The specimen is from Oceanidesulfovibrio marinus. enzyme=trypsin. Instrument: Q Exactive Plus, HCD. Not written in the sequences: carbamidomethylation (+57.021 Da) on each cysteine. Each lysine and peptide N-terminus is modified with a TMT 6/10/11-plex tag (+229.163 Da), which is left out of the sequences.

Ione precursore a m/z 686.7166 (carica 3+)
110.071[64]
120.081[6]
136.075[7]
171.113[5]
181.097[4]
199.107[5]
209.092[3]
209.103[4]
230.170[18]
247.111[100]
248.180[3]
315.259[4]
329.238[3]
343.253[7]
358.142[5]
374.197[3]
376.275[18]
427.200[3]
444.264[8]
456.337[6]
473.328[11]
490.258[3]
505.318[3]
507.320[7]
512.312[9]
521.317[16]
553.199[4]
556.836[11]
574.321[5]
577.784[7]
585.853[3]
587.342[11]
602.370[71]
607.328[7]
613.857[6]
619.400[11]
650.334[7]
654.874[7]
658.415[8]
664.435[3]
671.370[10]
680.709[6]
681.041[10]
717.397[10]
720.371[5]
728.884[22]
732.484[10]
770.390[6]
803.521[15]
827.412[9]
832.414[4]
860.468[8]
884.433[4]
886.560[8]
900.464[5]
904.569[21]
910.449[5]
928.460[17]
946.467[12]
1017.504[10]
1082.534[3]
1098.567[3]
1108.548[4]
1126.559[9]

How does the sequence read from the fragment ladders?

Precursor: m/z 686.7166; charge: 3+; neutral mass: 2057.128 Da.

y series, C-terminal residue first, counted from water plus a proton (19.018):
y1 376.275: +357.257 = K(+229.16)
y2 505.318: +129.043 = E
y3 602.370: +97.052 = P
y4 717.397: +115.027 = D
y6 946.467: +229.070 = a mass that would fit D + N
y7 1017.504: +71.037 = A
Remainder from the last y ion to MH+: 1040.63 = a gap that this step does not resolve

Start at 1.007 (a proton) and follow the b series from the N-terminus:
b1 343.253: +342.246 = L/I with the terminal +229.16
b2 456.337: +113.084 = L/I
b3 619.400: +163.063 = Y
b4 732.484: +113.084 = L/I
b5 803.521: +71.037 = A
b6 904.569: +101.048 = T

Joining the ladders at b 904.569 and y 1017.504: 137.07 = H

Sequence with mass gaps: LLYLATHA[229.070 Da]DPEK. Mass does not tell L from I, so L stands for either.

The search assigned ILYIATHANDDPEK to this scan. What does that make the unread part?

229.070 Da is ND, whose residues add up to 229.070.
The whole peptide comes to 2057.120 Da, against 2057.128 measured.

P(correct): 99%
Peak identities:
  602.370 y3
  110.071 imm. H
  728.884 b11^2+
  904.569 b6
  376.275 y1
  230.170 tag ion
  928.460 y6-H2O
  521.317 b7^2+
  803.521 b5
  946.467 y6
  556.836 b8^2+
  619.400 b3
  681.041 parent-NH3^3+
  1017.504 y7
  717.397 y4
  732.484 b4
  671.370 b10^2+
  512.312 b7-H2O^2+
  886.560 b6-H2O
  343.253 b1
  136.075 imm. Y
  577.784 y8^2+
  680.709 parent-H2O^3+
  613.857 b9^2+
  456.337 b2
  720.371 y11^2+
  209.103 internal HA
  315.259 a1
  505.318 y2